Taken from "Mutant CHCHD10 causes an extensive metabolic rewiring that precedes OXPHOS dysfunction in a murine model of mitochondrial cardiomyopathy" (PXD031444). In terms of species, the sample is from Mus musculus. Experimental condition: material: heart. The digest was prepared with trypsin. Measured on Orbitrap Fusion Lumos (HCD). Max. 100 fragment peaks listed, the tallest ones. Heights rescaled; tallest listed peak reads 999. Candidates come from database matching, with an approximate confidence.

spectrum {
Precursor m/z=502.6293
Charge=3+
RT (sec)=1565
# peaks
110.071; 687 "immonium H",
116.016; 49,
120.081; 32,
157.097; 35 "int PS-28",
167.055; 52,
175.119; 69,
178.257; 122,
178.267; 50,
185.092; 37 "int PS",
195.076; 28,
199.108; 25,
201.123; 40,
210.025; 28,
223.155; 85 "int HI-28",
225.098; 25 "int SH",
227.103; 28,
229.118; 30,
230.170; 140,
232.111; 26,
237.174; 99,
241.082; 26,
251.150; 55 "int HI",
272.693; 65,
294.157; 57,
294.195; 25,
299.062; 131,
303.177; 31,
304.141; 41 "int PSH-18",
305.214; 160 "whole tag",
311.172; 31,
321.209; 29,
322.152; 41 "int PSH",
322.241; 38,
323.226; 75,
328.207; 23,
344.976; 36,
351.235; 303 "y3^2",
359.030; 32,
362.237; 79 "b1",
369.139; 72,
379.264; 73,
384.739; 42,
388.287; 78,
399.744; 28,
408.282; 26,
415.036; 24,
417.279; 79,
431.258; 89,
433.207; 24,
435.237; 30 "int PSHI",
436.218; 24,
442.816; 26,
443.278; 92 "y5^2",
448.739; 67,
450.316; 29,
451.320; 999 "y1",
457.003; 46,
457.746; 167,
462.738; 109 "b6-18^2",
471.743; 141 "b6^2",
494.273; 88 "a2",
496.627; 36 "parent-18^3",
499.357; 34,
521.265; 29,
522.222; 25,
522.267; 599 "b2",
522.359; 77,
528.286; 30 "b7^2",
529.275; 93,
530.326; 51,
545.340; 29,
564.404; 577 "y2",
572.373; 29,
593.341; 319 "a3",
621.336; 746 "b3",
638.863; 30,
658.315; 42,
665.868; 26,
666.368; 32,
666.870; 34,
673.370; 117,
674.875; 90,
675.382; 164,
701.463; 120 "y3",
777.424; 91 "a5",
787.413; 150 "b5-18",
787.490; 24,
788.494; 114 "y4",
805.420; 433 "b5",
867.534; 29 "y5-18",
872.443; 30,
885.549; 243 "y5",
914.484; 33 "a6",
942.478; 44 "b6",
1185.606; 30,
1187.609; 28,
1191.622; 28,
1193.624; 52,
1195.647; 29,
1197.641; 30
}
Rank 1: (tmtpro)-GC(cam)VPSHIK(tmtpro)
Chance of being right: 0.99
Chemical formula: C54[13C]14H114N14[15N]4O17S
Theoretical neutral mass: 1504.8681 Da
Explained intensity: 65%
Bonds covered: 7 of 7
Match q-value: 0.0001
Protein: Thioredoxin reductase 2, mitochondrial (Txnrd2, Q9JLT4)
Protein positions: 278-285
Protein's organism: Mus musculus